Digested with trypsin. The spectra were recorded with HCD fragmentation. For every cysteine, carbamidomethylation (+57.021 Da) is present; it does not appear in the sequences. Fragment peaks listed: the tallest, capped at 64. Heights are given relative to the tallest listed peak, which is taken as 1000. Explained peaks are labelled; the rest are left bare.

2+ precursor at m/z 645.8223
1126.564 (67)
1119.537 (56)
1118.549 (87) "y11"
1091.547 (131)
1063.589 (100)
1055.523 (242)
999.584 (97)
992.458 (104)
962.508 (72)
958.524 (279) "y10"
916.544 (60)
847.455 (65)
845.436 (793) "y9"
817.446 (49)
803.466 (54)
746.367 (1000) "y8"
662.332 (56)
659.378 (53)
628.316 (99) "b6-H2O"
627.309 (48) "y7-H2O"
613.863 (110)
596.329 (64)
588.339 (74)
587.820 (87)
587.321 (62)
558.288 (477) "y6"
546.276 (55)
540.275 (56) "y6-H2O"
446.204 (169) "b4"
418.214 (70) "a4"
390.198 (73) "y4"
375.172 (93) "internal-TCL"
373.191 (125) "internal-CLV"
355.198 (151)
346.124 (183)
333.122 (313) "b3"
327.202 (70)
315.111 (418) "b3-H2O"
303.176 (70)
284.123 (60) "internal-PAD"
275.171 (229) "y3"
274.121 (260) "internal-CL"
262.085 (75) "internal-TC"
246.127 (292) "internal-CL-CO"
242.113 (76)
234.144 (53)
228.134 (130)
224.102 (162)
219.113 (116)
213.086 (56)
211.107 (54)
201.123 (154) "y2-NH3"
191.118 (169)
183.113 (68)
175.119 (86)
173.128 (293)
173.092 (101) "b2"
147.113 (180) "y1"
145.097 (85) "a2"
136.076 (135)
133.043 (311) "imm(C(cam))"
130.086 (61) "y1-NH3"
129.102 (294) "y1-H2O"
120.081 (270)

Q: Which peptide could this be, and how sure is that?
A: ATCLVTSPADGAK, probability 0.99